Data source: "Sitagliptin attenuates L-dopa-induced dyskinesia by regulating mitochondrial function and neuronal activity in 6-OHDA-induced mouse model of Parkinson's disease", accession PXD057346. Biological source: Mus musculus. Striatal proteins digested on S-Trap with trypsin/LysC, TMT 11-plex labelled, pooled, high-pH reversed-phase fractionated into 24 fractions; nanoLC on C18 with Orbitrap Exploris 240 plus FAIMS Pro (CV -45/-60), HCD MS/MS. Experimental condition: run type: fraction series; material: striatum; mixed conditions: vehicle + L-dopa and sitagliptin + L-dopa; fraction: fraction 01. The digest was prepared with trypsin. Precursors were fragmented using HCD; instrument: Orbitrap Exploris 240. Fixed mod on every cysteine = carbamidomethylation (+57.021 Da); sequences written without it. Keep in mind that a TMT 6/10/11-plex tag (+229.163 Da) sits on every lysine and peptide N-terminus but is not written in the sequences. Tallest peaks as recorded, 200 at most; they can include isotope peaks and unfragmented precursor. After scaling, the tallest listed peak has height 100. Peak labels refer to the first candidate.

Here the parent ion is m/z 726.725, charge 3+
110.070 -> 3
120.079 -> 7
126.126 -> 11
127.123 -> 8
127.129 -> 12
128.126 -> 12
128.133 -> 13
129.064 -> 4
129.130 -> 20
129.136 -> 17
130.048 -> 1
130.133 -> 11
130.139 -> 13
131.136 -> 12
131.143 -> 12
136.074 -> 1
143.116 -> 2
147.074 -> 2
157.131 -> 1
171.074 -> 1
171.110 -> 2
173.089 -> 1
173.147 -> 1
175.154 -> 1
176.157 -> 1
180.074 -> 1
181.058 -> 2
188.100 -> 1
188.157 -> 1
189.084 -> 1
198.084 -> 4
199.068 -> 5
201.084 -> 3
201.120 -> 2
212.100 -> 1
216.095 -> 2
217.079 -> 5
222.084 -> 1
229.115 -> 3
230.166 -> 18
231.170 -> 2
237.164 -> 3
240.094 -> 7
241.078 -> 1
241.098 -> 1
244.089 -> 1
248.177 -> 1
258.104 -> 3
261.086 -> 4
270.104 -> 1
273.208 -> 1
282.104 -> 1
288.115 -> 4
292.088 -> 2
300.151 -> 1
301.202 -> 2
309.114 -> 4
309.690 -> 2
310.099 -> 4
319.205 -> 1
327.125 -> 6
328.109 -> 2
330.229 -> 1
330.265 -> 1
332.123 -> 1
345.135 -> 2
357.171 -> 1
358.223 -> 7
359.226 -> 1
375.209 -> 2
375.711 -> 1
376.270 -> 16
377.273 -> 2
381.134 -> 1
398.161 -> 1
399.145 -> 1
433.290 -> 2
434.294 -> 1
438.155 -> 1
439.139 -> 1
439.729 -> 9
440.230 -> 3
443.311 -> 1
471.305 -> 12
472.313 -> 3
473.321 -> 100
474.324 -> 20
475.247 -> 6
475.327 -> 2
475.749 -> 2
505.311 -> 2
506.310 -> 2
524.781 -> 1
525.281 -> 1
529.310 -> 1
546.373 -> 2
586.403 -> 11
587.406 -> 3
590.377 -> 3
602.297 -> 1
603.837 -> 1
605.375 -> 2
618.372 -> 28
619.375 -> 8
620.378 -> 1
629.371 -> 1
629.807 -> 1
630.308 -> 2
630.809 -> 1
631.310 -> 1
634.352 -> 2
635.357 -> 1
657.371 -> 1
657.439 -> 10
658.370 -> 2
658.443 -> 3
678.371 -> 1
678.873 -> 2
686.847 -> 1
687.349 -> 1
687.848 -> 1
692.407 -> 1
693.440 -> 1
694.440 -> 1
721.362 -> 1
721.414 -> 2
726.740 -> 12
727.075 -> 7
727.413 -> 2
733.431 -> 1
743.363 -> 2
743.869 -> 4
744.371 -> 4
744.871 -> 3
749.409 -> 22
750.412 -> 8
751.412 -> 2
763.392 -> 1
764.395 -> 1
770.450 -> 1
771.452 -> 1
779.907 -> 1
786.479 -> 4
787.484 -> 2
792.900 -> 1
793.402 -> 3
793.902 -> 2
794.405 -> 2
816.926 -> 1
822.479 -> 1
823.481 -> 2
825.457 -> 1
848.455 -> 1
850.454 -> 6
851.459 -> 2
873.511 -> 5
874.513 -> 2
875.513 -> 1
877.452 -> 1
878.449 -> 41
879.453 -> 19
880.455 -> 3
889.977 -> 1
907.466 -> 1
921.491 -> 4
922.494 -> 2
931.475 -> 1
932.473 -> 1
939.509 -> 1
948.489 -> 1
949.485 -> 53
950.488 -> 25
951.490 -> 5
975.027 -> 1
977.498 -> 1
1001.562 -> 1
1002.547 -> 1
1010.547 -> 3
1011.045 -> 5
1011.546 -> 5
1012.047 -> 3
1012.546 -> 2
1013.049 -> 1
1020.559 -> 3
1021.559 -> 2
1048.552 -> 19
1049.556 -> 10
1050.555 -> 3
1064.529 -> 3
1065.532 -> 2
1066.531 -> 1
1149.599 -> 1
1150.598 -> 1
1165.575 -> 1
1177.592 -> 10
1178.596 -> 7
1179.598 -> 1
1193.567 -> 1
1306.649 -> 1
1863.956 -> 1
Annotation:
ion	m/z
y1	376.27
y2	473.32
y2²⁺	237.16
y3	586.40
y4	657.44
y5	786.48
y6	873.51
y7	1001.56
b1	358.22
b2	471.31
b3	618.37
b4	749.41
b5	878.45
b6	949.49
b7	1048.55
b8	1177.59
b6-H2O	931.48
a1	330.23
a2	443.31
a3	590.38
a4	721.41
a5	850.45
a6	921.49
a7	1020.56
a8	1149.60
int(AV-CO)	143.12
int(AV)	171.11
int(EA-CO)	173.09
int(QS-CO)	188.10
int(SE-CO)	189.08
int(QS-H2O)	198.08
int(SE-H2O)	199.07
int(EA)	201.08
int(VE-CO)	201.12
int(QS)	216.10
int(SE)	217.08
int(VE)	229.12
int(EQ-H2O)	240.09
int(EQ)	258.10
int(ME)	261.09
int(SEA-H2O)	270.10
int(SEA)	288.12
int(EAV)	300.15
int(EQS-H2O)	327.13
int(MEA)	332.12
int(EQS)	345.14
int(VEQ)	357.17
F immonium	120.08
intact tag	230.17
reporter	126.13
reporter	127.12
reporter	127.13
reporter	128.13
reporter	128.13
reporter	129.13
reporter	129.14
reporter	130.13
reporter	130.14
reporter	131.14
reporter	131.14
intact tag 13C	231.17
int(EQ-H2O) 13C	241.10
b1 13C	359.23
y1 13C	377.27
b2 13C	472.31
y2 13C	474.32
y2 13C2	475.33
y3 13C	587.41
b3 13C	619.38
b3 13C2	620.38
y4 13C	658.44
b4 13C	750.41
b4 13C2	751.41
y5 13C	787.48
a5 13C	851.46
y6 13C	874.51
y6 13C2	875.51
b5 13C	879.45
b5 13C2	880.46
a6 13C	922.49
b6-H2O 13C	932.47
b6 13C	950.49
b6 13C2	951.49
a7 13C	1021.56
b7 13C	1049.56
b7 13C2	1050.56
a8 13C	1150.60
b8 13C	1178.60
b8 13C2	1179.60
Matches:
1. QLFMEAVEQSEALPK | near certain
PTMs: only the fixed ones; Elemental formula: C92[13C]8H162N20[15N]2O29S; Calculated mass: 2177.1808 Da; Intensity explained: 79%; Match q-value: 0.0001; Organism: Mus musculus